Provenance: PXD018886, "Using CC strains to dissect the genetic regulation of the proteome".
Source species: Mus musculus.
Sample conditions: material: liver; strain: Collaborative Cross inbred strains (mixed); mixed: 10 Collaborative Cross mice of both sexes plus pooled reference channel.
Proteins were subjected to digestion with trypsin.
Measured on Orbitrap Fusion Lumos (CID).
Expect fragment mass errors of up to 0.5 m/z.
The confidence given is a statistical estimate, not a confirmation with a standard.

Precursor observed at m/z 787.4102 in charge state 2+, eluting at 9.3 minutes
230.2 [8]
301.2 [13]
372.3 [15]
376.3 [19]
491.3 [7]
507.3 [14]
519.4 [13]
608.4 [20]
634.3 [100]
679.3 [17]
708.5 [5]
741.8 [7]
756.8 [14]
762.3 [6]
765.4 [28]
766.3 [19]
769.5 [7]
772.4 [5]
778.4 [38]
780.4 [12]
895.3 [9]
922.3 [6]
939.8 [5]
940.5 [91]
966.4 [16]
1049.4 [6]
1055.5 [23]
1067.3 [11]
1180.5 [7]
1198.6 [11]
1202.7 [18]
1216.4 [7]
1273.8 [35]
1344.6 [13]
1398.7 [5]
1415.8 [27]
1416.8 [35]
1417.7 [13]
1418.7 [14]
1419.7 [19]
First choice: [TMT6plex]-AAFDC[Carbamidomethyl]TATMK[TMT6plex]
Probability: 99%
Other candidates: n/a
Modifications: a TMT 6/10/11-plex tag on the N-terminus, carbamidomethylation on C5 and a TMT 6/10/11-plex tag on K10
Formula: C62[13C]8H114N14[15N]2O20S2
Monoisotopic mass: 1572.8046 Da
Intensity explained: 66%
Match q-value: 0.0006
Termini: one end was not made by the enzyme
Explained peaks:
230.2 [8] unassigned
301.2 [13] b1
372.3 [15] b2
376.3 [19] y1
491.3 [7] a3
507.3 [14] y2
519.4 [13] b3
608.4 [20] y3
634.3 [100] b4
679.3 [17] y4
708.5 [5] unassigned
741.8 [7] unassigned
756.8 [14] unassigned
762.3 [6] unassigned
765.4 [28] unassigned
766.3 [19] unassigned
769.5 [7] unassigned
772.4 [5] unassigned
778.4 [38] p-H2O++
780.4 [12] y5
895.3 [9] b6
922.3 [6] y6-H2O
939.8 [5] unassigned
940.5 [91] y6
966.4 [16] b7
1049.4 [6] b8-H2O
1055.5 [23] y7
1067.3 [11] unassigned
1180.5 [7] b9-H2O
1198.6 [11] b9
1202.7 [18] y8
1216.4 [7] unassigned
1273.8 [35] y9
1344.6 [13] unassigned
1398.7 [5] unassigned
1415.8 [27] unassigned
1416.8 [35] unassigned
1417.7 [13] unassigned
1418.7 [14] unassigned
1419.7 [19] unassigned